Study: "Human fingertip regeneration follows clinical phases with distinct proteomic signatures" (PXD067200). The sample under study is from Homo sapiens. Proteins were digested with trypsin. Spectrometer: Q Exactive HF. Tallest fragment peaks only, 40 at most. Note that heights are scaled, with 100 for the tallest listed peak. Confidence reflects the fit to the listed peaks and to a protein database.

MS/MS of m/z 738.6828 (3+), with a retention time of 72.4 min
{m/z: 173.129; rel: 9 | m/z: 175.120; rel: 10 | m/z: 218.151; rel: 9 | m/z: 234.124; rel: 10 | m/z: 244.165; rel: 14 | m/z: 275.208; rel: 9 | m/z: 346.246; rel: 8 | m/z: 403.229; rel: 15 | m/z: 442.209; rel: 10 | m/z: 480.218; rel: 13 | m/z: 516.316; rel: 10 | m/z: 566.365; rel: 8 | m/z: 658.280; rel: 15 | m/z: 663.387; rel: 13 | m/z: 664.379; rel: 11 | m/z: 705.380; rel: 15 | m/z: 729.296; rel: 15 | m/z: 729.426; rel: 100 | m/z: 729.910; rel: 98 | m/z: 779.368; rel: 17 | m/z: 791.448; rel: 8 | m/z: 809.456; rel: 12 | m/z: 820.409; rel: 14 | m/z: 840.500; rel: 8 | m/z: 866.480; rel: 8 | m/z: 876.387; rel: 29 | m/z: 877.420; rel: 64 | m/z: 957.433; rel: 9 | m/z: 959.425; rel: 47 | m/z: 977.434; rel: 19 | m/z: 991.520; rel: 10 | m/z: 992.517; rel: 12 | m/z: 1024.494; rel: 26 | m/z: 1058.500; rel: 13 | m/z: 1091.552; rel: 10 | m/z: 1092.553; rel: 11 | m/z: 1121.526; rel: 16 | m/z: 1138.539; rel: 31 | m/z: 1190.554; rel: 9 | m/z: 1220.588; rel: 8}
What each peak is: y2+ +KK (275.208) | y3+ +A (346.246) | y6+ +TEE (705.380) | y7+ +D (820.409) | y8+ +G (877.420) | y9+ +F (1024.494) | y10+ +N (1138.539) | b3+ +[Formyl]-LYH (442.209) | b5+ +SE (658.280) | b7+ +AF (876.387) | b8+ +T (977.434) | b10+ +VN (1190.554) | y10-NH3+ (1121.526) | y11-NH3+ (1220.588) | b8-H2O+ (959.425) | b8-H2O++ (480.218) | b9-H2O+ (1058.500)
Rank 1: [Formyl]-LYHSEAFTVNFGDTEEAKK
Conf.: 80%